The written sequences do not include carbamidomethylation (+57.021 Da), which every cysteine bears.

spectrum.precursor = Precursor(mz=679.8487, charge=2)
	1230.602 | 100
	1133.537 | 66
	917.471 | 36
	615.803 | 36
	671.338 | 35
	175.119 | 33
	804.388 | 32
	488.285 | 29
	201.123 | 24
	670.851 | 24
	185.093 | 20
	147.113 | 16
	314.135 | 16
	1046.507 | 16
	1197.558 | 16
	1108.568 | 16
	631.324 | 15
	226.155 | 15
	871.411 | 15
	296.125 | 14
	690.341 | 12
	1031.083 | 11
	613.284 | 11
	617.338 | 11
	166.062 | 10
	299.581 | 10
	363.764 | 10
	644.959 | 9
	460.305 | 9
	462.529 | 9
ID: KPSEINSDIAER [99%]
PTMs: none
Elemental formula: C56H95N17O22
Calculated mass: 1357.6838 Da
Mass error: -0.7 ppm
Cleavages seen: 8 of 11
Precursor neutral mass: 1357.683 Da
Stretches of unproven order: S7-D8, I9-E11
Matched peaks:
175.12: y1
185.09: internal PS
226.16: b2
296.13: internal PSE-H2O
314.14: internal PSE
488.29: y4
615.80: y11++
670.85: precursor-H2O++
671.34: precursor-NH3++
690.34: y6
804.39: y7
871.41: b8
917.47: y8
1046.51: y9
1133.54: y10
1230.60: y11

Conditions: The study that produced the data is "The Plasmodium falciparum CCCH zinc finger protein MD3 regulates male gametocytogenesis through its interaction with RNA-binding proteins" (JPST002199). BioID proximity labelling in gametocytes, streptavidin enrichment of biotinylated proteins, then LC-MS/MS proteomics. Sample details: organism: Plasmodium falciparum. The protease used was trypsin. Which fragmentation method? HCD.